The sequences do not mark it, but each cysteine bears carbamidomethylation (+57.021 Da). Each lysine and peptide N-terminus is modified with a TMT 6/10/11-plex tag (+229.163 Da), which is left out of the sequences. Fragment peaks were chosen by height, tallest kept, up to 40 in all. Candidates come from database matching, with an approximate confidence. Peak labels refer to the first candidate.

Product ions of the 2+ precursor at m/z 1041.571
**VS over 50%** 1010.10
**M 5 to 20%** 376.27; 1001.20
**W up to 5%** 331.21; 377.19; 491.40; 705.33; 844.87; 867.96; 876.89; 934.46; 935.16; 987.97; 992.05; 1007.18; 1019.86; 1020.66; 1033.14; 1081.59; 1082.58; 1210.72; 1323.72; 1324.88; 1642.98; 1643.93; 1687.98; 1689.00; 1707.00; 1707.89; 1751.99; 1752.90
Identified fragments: b1 = 331.21, y1 = 376.27, y1 M+1 = 377.19, y2 = 491.40, y13++ = 876.89, y6 = 934.46, b7 = 1001.20, y9 = 1323.72, b13-H2O = 1689.00, b13 = 1707.00
ID: TPAM(+15.99)INQFTQTLDK, probability 99%
Modified residues: oxidation on M4 | Molecular formula: C86[13C]8H154N20[15N]2O28S | Calculated monoisotopic mass: 2081.1233 Da | Explained intensity: 19% | Bonds covered: 6 of 13 | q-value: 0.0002 | Measured neutral mass: 2081.127 Da | Order not fixed by the main ion series: P2-I5, N6-Q7, T9-L12

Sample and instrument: This one is from Paratrimastix pyriformis. Experimental condition: material: cells; tmt channels: differential centrifugation subcellular fractions (LOPIT). Proteins were cut into peptides with trypsin. Recorded with CID fragmentation (instrument: Orbitrap Fusion). Fragment masses are of low resolution, good to about 0.5 m/z.